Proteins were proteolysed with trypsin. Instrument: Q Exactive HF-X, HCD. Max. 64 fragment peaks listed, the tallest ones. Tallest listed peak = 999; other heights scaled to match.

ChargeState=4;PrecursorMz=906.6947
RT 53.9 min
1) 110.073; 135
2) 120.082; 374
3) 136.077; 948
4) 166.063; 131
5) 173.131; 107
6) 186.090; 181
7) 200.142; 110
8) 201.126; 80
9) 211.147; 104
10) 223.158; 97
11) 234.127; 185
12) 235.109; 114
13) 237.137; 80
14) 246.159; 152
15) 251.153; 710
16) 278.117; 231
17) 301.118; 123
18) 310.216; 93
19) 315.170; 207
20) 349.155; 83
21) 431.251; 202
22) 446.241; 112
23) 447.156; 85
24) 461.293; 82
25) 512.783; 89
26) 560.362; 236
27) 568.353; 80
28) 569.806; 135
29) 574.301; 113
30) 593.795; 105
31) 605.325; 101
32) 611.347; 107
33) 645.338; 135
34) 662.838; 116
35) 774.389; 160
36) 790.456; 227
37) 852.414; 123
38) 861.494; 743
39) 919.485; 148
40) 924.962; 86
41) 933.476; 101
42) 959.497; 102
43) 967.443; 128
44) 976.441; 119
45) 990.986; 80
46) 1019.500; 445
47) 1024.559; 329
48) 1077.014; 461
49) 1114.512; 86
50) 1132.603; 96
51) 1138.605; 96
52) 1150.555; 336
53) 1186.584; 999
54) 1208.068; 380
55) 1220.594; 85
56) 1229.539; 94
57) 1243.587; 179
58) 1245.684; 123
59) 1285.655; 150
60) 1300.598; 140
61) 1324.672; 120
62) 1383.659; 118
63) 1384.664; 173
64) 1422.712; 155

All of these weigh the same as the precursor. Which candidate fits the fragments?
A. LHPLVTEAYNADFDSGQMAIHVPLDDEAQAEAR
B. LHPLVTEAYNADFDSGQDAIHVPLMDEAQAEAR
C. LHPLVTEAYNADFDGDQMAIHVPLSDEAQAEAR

Answer: C
The b and y ions that match come to 24 for A, 24 for B and 31 for C.

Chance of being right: 0.99
Peak labels:
- y2, 246.159
- y4, 446.241
- y5, 574.301
- y6, 645.338
- y7, 774.389
- y9, 976.441
- y11, 1186.584
- y11^2, 593.795
- y12, 1285.655
- y13, 1422.712
- y17^2, 933.476
- y18^2, 990.986
- y19^2, 1019.500
- y20^2, 1077.014
- y21^2, 1150.555
- y22^2, 1208.068
- y23^2, 1243.587
- y24^2, 1300.598
- b2, 251.153
- b4, 461.293
- b5, 560.362
- b7, 790.456
- b8, 861.494
- b8^2, 431.251
- b9, 1024.559
- b9^2, 512.783
- b10, 1138.605
- b10^2, 569.806
- b11^2, 605.325
- b12, 1324.672
- b12^2, 662.838
- y17-NH3^2, 924.962
- a2, 223.158
- internal-VT-CO, 173.131
- internal-NA, 186.090
- internal-VT, 201.126
- internal-PL, 211.147
- internal-AY, 235.109
- internal-HV, 237.137
- internal-YN, 278.117
- internal-NAD, 301.118
- internal-PLV, 310.216
- internal-AYN, 349.155
- internal-PLVTEA, 611.347
- Imm-H, 110.073
- Imm-F, 120.082
- Imm-Y, 136.077
Probably co-isolated: LAGGVAVINVGAATETELK, charge 2, m/z 907.02; its peaks: b7 568.353, y9 919.485, y11 1132.603, y12 1245.684